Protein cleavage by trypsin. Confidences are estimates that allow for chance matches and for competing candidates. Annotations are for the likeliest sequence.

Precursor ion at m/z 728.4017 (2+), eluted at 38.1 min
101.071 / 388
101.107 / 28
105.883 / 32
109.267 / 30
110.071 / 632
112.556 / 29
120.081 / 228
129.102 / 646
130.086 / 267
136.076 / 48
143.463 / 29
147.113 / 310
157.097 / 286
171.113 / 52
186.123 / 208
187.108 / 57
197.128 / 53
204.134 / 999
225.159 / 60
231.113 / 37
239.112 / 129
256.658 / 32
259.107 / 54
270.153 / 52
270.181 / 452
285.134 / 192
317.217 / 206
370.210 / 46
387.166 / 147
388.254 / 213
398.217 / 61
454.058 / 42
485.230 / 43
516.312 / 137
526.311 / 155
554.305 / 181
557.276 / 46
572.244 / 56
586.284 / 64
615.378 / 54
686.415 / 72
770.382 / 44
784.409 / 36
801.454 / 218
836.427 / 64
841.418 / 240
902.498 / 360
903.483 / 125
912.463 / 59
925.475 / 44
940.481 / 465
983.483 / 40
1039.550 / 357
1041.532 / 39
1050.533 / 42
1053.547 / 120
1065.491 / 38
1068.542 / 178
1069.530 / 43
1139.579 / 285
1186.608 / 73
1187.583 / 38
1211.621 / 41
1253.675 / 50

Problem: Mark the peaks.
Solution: 147.11 is y1 +K, 204.13 is y2 +G, 317.22 is y3 +I, 388.25 is y4 +A, 516.31 is y5 +Q, 615.38 is y6 +V, 686.42 is y7 +A, 801.45 is y8 +D, 902.50 is y9 +T, 1039.55 is y10 +H, 1186.61 is y11 +F, 157.10 is b2 +GV, 270.18 is b3 +L, 554.31 is b5 +FH, 770.38 is b7 +TD, 841.42 is b8 +A, 940.48 is b9 +V, 1068.54 is b10 +Q, 1139.58 is b11 +A, 130.09 is y1-NH3, 186.12 is y2-H2O, 187.11 is y2-NH3, 784.41 is y8-NH3, 1050.53 is b10-H2O, 129.10 is a2, 526.31 is a5, 171.11 is int(AV), 239.11 is int(HT), 285.13 is int(FH), 370.21 is int(AVQA), 398.22 is int(LFH), 101.07 is imm. Q, 101.11 is imm. K, 110.07 is imm. H, 120.08 is imm. F

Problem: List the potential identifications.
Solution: GVLFHTDAVQAIGK [near certain]